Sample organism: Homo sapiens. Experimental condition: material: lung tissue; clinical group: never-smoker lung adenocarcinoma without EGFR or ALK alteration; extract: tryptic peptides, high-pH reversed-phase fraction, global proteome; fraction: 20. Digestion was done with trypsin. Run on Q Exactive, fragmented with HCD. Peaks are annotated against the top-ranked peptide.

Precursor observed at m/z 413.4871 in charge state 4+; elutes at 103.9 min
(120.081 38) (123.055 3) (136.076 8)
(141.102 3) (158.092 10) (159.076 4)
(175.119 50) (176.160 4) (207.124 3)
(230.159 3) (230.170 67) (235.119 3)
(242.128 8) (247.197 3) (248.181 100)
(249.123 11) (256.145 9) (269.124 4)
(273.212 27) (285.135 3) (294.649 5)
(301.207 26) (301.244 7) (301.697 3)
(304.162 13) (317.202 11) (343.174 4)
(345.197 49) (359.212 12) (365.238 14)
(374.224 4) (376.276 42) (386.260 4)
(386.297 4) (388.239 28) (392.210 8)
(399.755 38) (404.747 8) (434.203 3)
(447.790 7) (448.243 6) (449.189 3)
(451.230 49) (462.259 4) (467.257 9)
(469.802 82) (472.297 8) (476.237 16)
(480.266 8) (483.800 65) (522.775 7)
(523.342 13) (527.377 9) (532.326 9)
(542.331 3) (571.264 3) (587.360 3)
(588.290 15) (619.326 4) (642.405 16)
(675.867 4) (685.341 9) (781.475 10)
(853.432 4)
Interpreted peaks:
* 175.119 = y1 +R
* 304.162 = y2 +E
* 451.230 = y3 +F
* 588.290 = y4 +H
* 294.649 = y4^2
* 685.341 = y5 +P
* 343.174 = y5^2
* 853.432 = y7 +PA
* 619.326 = y10^2 +IDR
* 675.867 = y11^2 +L
* 301.207 = b1 +[TMT6plex]-A
* 527.377 = b3 +LI
* 642.405 = b4 +D
* 399.755 = b5^2 +R
* 483.800 = b7^2 +PA
* 532.326 = b8^2 +P
* 158.092 = y1-17
* 434.203 = y3-17
* 571.264 = y4-17
* 781.475 = b5-17
* 273.212 = a1
* 386.297 = a2
* 207.124 = int(PH-28)
* 235.119 = int(PH)
* 285.135 = int(HF)
* 120.081 = immonium F
* 230.170 = tag ion
Interpretation: [TMT6plex]-ALIDRPAPHFER
Estimated probability: 99%
Molecular formula: C72[13C]4H120N21[15N]O19
Calculated mass: 1649.9205 Da
Intensity explained: 49%
Cleavages seen: 10 of 11
Protein: Protein 4.1 (EPB41, P11171)
Taxon: Homo sapiens
Order taken from the database: P6-A7